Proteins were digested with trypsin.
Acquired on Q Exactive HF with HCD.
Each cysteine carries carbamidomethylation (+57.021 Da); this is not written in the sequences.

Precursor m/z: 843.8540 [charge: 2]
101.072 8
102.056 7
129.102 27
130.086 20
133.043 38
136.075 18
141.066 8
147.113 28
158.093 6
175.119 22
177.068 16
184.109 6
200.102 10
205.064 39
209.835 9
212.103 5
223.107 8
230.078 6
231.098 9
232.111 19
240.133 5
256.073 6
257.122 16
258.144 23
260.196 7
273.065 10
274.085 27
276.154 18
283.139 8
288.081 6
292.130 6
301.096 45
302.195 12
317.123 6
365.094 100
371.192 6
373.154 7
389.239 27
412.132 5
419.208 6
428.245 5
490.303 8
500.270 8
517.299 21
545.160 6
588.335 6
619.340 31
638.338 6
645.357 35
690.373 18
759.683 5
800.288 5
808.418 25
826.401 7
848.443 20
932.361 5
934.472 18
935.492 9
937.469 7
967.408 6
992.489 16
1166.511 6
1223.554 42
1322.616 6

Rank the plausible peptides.
M[Oxidation]GCVGNDEYGAQLEK, 0.99

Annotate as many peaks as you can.
  101.072 imm(Q)
  102.056 imm(E)
  129.102 y1-18
  130.086 y1-17
  133.043 imm(C(cam))
  136.075 imm(Y)
  141.066 b2-64
  147.113 y1
  177.068 a2
  200.102 int AQ
  205.064 b2
  230.078 int ND
  257.122 int GAQ
  258.144 y2-18
  276.154 y2
  292.130 int YGA
  301.096 b3-64
  365.094 b3
  371.192 int QLE
  389.239 y3
  500.270 y4-17
  517.299 y4
  588.335 y5
  645.357 y6
  808.418 y7
  937.469 y8
  1223.554 y11
  1322.616 y12

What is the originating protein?
Adenosine kinase (PHATRDRAFT_51242, B7GCE4), residues 86 to 100.

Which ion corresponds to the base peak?
The peak at m/z 365.094 is the ion b3, which here means the first 3 residues (MGC), charge 1+.

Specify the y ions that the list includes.
y1, y2, y3, y4, y5, y6, y7, y8, y11 and y12.